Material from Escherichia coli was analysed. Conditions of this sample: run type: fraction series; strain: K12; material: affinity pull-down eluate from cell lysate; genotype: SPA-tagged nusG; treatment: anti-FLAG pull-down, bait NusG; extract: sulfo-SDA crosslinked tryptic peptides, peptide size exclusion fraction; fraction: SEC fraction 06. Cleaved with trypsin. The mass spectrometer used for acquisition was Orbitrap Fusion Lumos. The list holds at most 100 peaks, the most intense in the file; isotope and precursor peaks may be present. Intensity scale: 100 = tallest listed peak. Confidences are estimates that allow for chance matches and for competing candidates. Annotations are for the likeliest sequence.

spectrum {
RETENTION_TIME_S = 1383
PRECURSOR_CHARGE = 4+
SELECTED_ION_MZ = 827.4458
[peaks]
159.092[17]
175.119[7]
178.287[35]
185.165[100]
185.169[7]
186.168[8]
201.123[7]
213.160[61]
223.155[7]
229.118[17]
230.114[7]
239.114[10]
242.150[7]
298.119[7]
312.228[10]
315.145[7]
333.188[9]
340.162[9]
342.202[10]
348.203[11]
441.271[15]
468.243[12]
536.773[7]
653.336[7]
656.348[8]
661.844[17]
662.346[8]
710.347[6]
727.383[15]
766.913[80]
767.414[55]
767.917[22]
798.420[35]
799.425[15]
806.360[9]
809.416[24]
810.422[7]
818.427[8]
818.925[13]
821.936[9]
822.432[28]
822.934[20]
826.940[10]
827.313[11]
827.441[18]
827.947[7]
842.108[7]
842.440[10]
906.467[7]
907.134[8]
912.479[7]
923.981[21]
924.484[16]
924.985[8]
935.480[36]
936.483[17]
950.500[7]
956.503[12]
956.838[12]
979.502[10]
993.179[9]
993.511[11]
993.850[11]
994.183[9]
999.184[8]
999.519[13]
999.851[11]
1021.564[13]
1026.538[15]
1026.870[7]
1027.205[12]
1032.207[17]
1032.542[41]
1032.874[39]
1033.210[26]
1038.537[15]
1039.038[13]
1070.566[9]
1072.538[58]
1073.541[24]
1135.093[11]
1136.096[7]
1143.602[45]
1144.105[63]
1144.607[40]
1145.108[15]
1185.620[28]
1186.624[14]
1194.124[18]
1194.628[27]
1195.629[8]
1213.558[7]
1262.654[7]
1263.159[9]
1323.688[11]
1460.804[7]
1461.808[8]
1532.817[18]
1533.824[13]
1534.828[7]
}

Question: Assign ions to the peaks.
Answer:
* 175.119 = y1
* 333.188 = y3
* 656.348 = y6
* 727.383 = y7
* 798.420 = y8
* 935.480 = y9
* 468.243 = y9(2+)
* 1072.538 = y10
* 536.773 = y10(2+)
* 1185.620 = y11
* 661.844 = y12(2+)
* 1532.817 = y14
* 766.913 = y14(2+)
* 923.981 = y16(2+)
* 1038.537 = y18(2+)
* 1143.602 = y20(2+)
* 1194.124 = y21(2+)
* 1262.654 = y22(2+)
* 842.108 = y22(3+)
* 999.184 = y26(3+)
* 1032.207 = y27(3+)
* 213.160 = b2
* 312.228 = b3
* 441.271 = b4
* 1021.564 = b9
* 1460.804 = b13
* 653.336 = y12-NH3(2+)
* 821.936 = y15-H2O(2+)
* 822.432 = y15-NH3(2+)
* 979.502 = y17-NH3(2+)
* 1135.093 = y20-NH3(2+)
* 185.165 = a2
* 827.441 = parent(4+)
* 201.123 = internal VT
* 229.118 = internal VE
* 230.114 = internal QT
* 239.114 = internal TH
* 242.150 = internal LQ
* 315.145 = internal QW
* 340.162 = internal THT
* 342.202 = internal IVE
* 348.203 = internal PLH
* 159.092 = imm(W)
* 186.168 = a2+i
* 662.346 = y12(2+)+i
* 767.414 = y14(2+)+i
* 767.917 = y14(2+)+2i
* 799.425 = y8+i
* 822.934 = y15-NH3(2+)+i
* 842.440 = y22(3+)+i
* 924.484 = y16(2+)+i
* 924.985 = y16(2+)+2i
* 936.483 = y9+i
* 999.519 = y26(3+)+i
* 999.851 = y26(3+)+2i
* 1032.542 = y27(3+)+i
* 1032.874 = y27(3+)+2i
* 1033.210 = y27(3+)+3i
* 1039.038 = y18(2+)+i
* 1073.541 = y10+i
* 1144.105 = y20(2+)+i
* 1144.607 = y20(2+)+2i
* 1145.108 = y20(2+)+3i
* 1186.624 = y11+i
* 1194.628 = y21(2+)+i
* 1263.159 = y22(2+)+i
* 1461.808 = b13+i
* 1533.824 = y14+i
* 1534.828 = y14+2i

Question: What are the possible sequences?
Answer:
1. VIVELQTHTPLTQWQPLHIHHAASHVTGR - firm, 99%

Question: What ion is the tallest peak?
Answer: The m/z 185.165 peak is a2, meaning the first 2 residues (VI), charge 1+, minus CO.

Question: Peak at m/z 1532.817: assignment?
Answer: The signal at m/z 1532.817 is annotated y14: the last 14 residues (PLHIHHAASHVTGR), charge 1+.